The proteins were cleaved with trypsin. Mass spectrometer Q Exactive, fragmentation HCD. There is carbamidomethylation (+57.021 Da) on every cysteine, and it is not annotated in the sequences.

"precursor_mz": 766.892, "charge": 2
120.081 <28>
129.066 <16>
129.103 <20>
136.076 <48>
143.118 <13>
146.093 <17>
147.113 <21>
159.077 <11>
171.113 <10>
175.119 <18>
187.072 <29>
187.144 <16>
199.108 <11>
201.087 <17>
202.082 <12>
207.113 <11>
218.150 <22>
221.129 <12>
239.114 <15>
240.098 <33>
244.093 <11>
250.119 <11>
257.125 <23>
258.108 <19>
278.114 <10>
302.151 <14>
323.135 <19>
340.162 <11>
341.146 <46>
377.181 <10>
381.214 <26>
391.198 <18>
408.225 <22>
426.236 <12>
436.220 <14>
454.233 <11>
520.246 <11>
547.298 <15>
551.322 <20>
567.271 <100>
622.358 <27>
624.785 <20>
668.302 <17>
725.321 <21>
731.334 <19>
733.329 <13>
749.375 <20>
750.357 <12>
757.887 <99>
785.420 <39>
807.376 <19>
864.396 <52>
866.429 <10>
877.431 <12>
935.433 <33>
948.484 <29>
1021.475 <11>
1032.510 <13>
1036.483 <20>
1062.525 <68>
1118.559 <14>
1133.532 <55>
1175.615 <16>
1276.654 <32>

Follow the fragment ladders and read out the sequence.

Taking the precursor at m/z 766.892 with its charge of 2+, we get a neutral mass of 1531.769 Da.

y series, reading in from the C-terminus, initial value water plus a proton (19.018):
y1 147.113: +128.095 = K
y2 218.150: +71.037 = A
y3 381.214: +163.064 = Y
y5 551.322: +170.108 = a gap (could be A + V, or G + L/I, in either order)
y6 622.358: +71.036 = A
y7 785.420: +163.062 = Y
y8 948.484: +163.064 = Y
y9 1062.525: +114.041 = N
y10 1175.615: +113.090 = L/I
y11 1276.654: +101.039 = T
Whole peptide (MH+) minus the last y ion: 256.12 = maybe Q + Q

These steps get as far as <gap 256.12>TLNYYA<gap 170.108>YAK, leaving the gaps open. Read L as L or I.

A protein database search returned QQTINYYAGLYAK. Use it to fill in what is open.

256.12 = QQ (calculated 256.117)
170.108 = GL (calculated 170.106)
Total: 1531.767 Da calculated, 1531.769 Da from the precursor.

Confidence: 99%
Ions assigned:
129.066 → int AG
129.103 → y1-H2O+
136.076 → imm(Y)
143.118 → int GL-CO
147.113 → y1+
171.113 → int GL
218.150 → y2+
239.114 → b2-H2O+
240.098 → b2-NH3+
250.119 → int NY-CO
257.125 → b2+
278.114 → int NY
340.162 → b3-H2O+
341.146 → b3-NH3+
381.214 → y3+
391.198 → int INY
454.233 → b4-NH3+
551.322 → y5+
622.358 → y6+
731.334 → b6-NH3+
757.887 → p-H2O++
785.420 → y7+
948.484 → y8+
1021.475 → b9-H2O+
1062.525 → y9+
1175.615 → y10+
1276.654 → y11+